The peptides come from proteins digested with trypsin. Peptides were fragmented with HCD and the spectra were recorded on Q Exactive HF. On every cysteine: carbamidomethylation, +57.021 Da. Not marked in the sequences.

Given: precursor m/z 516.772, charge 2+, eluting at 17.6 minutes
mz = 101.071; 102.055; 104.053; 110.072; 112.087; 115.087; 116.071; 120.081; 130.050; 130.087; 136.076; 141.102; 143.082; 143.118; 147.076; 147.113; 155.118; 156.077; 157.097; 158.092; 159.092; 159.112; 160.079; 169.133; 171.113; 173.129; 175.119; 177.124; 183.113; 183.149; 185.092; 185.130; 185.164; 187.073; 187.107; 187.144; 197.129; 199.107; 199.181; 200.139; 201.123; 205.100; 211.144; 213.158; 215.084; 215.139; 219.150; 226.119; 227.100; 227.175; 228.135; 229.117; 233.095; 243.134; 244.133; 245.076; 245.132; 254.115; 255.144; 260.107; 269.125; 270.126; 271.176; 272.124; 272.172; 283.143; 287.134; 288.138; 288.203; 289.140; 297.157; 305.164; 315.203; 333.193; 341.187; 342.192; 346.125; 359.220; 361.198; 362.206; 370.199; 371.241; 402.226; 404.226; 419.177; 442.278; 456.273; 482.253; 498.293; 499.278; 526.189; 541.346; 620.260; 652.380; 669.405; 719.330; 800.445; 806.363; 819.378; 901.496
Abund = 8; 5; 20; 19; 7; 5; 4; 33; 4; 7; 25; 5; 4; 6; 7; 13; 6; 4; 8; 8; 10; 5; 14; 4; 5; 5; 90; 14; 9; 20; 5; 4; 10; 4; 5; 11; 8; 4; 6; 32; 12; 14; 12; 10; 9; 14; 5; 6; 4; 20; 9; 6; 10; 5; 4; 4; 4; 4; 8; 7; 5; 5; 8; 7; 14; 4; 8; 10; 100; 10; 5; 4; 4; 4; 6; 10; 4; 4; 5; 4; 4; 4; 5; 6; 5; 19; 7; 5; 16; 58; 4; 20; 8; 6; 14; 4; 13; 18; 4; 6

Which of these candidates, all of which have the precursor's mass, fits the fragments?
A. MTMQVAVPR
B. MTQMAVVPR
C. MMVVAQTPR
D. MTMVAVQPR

Which one? A, MTMQVAVPR.

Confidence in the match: firm, 99%
What each peak is: 175.119 is y1, 272.172 is y2, 371.241 is y3, 442.278 is y4, 541.346 is y5, 271.176 is y5++, 669.405 is y6, 800.445 is y7, 901.496 is y8, 233.095 is b2, 158.092 is y1-NH3, 255.144 is y2-NH3, 652.380 is y6-NH3, 215.084 is b2-H2O, 346.125 is b3-H2O, 205.100 is a2, 101.071 is imm Q, 104.053 is imm M, 112.087 is imm R-NH3